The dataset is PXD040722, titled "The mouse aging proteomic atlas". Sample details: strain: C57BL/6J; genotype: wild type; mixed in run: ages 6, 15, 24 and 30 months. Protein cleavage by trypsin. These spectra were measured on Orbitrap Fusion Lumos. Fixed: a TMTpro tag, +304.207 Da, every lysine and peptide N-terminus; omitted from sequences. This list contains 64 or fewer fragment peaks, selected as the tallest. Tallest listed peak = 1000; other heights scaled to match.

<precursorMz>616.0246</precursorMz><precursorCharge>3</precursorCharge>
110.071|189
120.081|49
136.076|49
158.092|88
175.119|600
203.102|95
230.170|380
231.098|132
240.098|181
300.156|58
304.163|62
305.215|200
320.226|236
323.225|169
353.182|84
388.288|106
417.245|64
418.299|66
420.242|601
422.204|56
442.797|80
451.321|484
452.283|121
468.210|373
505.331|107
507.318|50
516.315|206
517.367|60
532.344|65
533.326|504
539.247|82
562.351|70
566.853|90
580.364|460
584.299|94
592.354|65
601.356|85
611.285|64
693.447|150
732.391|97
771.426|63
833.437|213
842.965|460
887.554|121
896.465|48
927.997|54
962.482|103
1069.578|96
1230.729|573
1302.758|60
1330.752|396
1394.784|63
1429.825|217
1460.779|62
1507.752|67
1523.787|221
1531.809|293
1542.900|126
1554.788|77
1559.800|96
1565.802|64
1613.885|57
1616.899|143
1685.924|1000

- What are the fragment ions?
  y1 at 175.119 | y2 at 304.163 | y3 at 417.245 | y4 at 516.315 | y6 at 732.391 | y7 at 833.437 | y8 at 962.482 | y9 at 1394.784 | b1 at 452.283 | b2(2+) at 442.797 | b3(2+) at 507.318 | b5(2+) at 601.356 | b6 at 1330.752 | b7 at 1429.825 | b8 at 1542.900 | y1-NH3 at 158.092 | b5-H2O(2+) at 592.354 | a6 at 1302.758 | imm(F) at 120.081 | cleaved tag at 305.215

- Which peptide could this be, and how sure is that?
  FKETSEVLER
Assignment confidence: 99%

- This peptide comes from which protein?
  Phosphatase and actin regulator 4 (Phactr4, Q501J7), residues 58 to 67.